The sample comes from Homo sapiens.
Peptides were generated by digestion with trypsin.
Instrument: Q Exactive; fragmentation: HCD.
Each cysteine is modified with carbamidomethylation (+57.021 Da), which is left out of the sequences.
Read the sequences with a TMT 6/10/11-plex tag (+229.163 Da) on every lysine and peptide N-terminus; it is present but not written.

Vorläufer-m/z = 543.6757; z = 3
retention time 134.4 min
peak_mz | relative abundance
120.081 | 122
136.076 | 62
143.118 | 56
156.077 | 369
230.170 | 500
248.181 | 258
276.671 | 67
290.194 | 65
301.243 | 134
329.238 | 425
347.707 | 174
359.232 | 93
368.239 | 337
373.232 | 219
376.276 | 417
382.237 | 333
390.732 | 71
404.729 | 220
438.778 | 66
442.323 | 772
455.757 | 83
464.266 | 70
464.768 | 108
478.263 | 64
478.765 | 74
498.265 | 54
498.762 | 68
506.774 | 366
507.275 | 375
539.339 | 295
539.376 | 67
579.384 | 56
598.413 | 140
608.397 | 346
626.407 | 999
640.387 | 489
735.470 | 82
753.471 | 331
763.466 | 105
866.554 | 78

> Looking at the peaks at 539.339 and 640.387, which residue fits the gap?
Gap of 101.048 observed, consistent with residue mass 101.048 for threonine (T).

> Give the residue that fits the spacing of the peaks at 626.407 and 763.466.
The gap amounts to 137.059; the matching residue is histidine (H) at residue mass 137.059.

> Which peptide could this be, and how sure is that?
VLPSHLITYK
Confidence in the match: 99%
Alternatives: -

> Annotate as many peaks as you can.
626.41 is b4, 442.32 is b2, 230.17 is cleaved tag, 640.39 is y3, 329.24 is b1, 376.28 is y1, 608.40 is b4-H2O, 382.24 is b5++, 753.47 is y4, 539.34 is y2, 373.23 is b5-H2O++, 598.41 is a4, 301.24 is a1, 763.47 is b5, 735.47 is a5, 866.55 is y5, 539.38 is b3, 438.78 is b6++, 136.08 is immonium Y

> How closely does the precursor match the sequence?
The expected m/z is 543.6762, making the error -0.9 ppm.

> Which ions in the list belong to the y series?
y1, y2, y3, y4 and y5.